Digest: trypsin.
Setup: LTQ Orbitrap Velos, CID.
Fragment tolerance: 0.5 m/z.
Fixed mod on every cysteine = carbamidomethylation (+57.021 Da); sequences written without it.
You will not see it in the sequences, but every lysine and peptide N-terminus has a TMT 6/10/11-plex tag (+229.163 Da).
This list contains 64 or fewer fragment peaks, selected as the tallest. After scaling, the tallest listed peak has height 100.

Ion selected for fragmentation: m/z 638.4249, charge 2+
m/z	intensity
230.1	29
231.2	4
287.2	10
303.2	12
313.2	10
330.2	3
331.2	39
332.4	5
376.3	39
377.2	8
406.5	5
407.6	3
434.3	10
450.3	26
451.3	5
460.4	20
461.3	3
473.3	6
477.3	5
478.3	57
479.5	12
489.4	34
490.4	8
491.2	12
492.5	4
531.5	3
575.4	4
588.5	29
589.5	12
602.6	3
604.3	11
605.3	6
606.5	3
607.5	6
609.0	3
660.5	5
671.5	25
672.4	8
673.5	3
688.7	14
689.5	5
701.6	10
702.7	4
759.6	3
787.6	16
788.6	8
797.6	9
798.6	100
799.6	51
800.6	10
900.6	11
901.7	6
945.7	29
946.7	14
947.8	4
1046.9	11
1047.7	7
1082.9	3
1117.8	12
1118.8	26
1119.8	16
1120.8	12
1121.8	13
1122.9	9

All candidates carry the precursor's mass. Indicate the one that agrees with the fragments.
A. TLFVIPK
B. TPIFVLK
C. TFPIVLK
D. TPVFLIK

TFPIVLK, labeled C.

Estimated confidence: 99%
Assigned peaks: 303.2 -> a1 | 331.2 -> b1 | 376.3 -> y1 | 377.2 -> y1 iso1 | 450.3 -> a2 | 460.4 -> b2-H2O | 473.3 -> y6++ | 478.3 -> b2 | 479.5 -> b2 iso1 | 489.4 -> y2 | 490.4 -> y2 iso1 | 575.4 -> b3 | 588.5 -> y3 | 589.5 -> y3 iso1 | 660.5 -> a4 | 701.6 -> y4 | 702.7 -> y4 iso1 | 759.6 -> a5 | 787.6 -> b5 | 788.6 -> b5 iso1 | 798.6 -> y5 | 799.6 -> y5 iso1 | 900.6 -> b6 | 901.7 -> b6 iso1 | 945.7 -> y6 | 946.7 -> y6 iso1